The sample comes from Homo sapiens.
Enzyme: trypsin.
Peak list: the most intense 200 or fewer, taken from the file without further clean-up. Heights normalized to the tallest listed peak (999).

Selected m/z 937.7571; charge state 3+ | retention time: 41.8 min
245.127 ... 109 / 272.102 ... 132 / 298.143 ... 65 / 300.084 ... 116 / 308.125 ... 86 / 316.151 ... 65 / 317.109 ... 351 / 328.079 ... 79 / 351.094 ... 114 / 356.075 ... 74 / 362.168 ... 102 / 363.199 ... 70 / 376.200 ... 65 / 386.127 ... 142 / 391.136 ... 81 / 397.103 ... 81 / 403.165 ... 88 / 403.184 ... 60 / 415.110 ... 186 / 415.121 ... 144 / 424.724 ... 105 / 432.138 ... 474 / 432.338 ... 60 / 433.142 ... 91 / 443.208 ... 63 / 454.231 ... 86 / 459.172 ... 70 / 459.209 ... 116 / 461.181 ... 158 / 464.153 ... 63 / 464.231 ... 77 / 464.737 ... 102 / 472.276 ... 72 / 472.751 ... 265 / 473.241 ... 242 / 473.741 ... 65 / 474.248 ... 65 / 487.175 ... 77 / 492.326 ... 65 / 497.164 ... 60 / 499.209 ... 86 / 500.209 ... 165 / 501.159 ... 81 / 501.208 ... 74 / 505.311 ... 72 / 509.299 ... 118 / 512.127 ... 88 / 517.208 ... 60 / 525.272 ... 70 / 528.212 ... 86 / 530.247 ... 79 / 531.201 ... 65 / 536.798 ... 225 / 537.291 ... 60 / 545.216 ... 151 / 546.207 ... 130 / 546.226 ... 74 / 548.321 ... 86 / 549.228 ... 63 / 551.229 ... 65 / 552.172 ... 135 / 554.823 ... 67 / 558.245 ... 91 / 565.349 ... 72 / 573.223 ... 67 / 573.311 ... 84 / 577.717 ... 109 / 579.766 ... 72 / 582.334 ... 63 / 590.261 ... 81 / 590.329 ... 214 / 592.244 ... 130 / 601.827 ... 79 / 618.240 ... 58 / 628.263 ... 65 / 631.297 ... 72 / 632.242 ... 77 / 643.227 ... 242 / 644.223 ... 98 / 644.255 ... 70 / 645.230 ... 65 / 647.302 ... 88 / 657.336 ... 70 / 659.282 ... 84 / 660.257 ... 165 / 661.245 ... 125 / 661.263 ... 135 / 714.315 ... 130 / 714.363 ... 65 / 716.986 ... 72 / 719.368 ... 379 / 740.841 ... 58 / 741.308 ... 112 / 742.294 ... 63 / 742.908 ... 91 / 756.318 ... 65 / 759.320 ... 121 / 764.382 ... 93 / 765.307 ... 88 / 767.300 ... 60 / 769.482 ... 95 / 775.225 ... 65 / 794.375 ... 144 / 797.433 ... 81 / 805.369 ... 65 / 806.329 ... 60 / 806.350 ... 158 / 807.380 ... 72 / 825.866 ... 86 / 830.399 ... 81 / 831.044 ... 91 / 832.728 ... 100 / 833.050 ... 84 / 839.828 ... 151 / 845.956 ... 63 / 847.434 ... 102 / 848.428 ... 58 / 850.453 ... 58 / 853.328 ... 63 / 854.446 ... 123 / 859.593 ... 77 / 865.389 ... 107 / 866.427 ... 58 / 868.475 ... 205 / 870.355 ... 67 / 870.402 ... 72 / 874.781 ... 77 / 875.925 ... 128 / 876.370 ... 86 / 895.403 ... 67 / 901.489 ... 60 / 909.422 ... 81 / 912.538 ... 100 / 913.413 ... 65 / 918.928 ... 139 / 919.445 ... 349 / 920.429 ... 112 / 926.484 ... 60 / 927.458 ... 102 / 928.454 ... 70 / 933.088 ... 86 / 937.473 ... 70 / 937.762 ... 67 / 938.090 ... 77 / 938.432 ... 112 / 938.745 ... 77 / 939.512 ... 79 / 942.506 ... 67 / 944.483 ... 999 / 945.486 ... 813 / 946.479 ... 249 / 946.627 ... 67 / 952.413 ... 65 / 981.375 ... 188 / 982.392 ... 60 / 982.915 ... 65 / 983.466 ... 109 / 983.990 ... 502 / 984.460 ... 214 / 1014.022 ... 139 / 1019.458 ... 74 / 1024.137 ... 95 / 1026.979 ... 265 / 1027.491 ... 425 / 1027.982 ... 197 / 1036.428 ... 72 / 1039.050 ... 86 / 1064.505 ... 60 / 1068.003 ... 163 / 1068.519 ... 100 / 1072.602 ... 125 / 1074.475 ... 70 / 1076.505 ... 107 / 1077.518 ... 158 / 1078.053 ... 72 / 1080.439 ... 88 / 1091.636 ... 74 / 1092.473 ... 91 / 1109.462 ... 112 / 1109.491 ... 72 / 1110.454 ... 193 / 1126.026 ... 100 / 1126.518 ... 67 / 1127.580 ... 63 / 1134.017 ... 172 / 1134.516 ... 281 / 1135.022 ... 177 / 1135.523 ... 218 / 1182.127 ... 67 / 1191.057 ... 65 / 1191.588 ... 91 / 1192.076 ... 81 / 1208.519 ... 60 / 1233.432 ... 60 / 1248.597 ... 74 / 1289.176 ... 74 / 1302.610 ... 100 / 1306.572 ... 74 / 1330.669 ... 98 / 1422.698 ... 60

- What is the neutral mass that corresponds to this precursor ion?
  2810.249 Da, i.e. (m/z − 1.00728) × 3.

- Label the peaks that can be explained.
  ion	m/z
y3 +TSR	363.20
y5 +VQ	590.33
y6 +E	719.37
y7 +Q	847.43
y8 +P	944.48
y8++	472.75
y9 +K	1072.60
y9++	536.80
y11 +EE	1330.67
y16++	918.93
y17++ +E	983.47
y18++ +S	1026.98
y19++ +V	1076.51
y20++ +D	1134.02
b3 +SND	317.11
b4 +D	432.14
b5 +L	545.22
b6 +D	660.26
b7 +V	759.32
b14++	741.31
b16++ +EE	870.36
b18++ +KP	982.92
y2-NH3	245.13
y4-H2O	473.24
y5-NH3	573.31
y7-NH3	830.40
y8-H2O	926.48
y8-NH3	927.46
y8-NH3++	464.23
y11-NH3++	657.34
y15-H2O++	866.43
y19-NH3++	1068.00
b3-NH3	300.08
b4-NH3	415.11
b6-NH3	643.23
b7-NH3	742.29
prec+++	937.76
internal VSE-H2O	298.14
internal VSE	316.15
internal VSES	403.18
internal PQEV	454.23
internal DDLD	459.17
b4 isotope	433.14
y4-H2O isotope	474.25
b6 isotope	661.26
y8-NH3 isotope	928.45
prec+++ isotope	938.09
prec+++ 2nd isotope	938.43
y8 isotope	945.49
y20++ isotope	1134.52
y20++ 2nd isotope	1135.02
y20++ 3rd isotope	1135.52

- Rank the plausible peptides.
  * SNDDLDVSESKGCMEEKPQEVQTSR: very strong

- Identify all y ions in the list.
  y3, y5, y6, y7, y8, y9, y11, y16, y17, y18, y19 and y20.